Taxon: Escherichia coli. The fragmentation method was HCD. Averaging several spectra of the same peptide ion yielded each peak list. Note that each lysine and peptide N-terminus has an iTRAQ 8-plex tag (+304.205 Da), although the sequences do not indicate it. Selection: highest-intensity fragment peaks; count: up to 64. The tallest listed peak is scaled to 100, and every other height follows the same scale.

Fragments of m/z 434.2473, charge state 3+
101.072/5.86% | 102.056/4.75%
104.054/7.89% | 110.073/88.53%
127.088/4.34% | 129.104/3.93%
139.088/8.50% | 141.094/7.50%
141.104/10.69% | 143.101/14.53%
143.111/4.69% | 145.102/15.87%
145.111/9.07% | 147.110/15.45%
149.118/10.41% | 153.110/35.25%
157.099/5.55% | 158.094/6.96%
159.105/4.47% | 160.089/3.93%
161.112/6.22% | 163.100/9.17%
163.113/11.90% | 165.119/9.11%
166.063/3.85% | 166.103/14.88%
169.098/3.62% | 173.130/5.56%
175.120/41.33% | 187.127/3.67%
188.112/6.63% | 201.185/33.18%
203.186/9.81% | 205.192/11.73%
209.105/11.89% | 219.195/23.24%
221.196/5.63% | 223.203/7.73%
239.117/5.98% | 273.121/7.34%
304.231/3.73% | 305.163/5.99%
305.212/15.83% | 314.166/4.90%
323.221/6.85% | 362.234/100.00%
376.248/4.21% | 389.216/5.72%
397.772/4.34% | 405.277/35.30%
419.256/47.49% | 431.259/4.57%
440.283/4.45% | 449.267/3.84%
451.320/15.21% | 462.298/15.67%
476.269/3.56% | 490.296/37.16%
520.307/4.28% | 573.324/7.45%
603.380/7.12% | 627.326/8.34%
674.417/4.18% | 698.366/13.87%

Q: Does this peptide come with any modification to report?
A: Negative.

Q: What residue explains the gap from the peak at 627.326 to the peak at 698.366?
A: The gap amounts to 71.040; the matching residue is alanine (A) at residue mass 71.037.

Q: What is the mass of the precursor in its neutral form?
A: The expression (m/z − 1.00728) × 3 evaluates to 1299.720 Da.

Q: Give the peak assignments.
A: 110.07 is H immonium, 419.26 is b1, 175.12 is y1, 490.30 is b2, 305.21 is cleaved tag, 462.30 is a2, 698.37 is y6, 627.33 is y5, 273.12 is y2-NH3, 603.38 is b3, 158.09 is y1-NH3, 305.16 is y5-H2O²⁺, 389.22 is y3, 314.17 is y5²⁺, 674.42 is b4

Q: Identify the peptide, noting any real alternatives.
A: {"NAIAHTVDR": "99%"}

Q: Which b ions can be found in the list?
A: b1, b2, b3 and b4.